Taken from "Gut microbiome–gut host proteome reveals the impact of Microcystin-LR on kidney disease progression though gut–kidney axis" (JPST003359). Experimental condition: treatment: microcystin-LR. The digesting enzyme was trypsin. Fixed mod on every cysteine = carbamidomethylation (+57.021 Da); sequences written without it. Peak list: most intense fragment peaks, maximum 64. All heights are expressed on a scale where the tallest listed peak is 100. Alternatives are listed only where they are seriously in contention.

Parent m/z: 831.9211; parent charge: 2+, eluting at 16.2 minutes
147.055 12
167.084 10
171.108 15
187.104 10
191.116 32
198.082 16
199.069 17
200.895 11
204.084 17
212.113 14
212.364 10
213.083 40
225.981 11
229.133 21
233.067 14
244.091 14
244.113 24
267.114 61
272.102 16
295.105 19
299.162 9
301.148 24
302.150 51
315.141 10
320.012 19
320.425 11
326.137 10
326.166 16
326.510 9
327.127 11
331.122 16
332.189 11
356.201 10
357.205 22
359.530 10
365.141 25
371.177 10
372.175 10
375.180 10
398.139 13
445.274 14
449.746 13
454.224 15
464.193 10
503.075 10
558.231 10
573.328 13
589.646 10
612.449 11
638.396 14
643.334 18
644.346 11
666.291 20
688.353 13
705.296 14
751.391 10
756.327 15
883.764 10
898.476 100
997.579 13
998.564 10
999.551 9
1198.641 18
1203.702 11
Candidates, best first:
1. AVMYSNVPLDQLGQK - very high
Modified residues: none; Error: -10.2 ppm; Intensity explained: 34%; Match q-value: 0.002; Observed mass: 1661.828 Da
Fragment annotation:
171.108,b2
299.162,int QLG
301.148,int SNV
302.150,b3
326.166,int PLD
332.189,y3
365.141,int YSN
445.274,y4
449.746,y8^2
454.224,int PLDQ
573.328,y5
666.291,b6
688.353,y6
898.476,y8
997.579,y9
1198.641,y11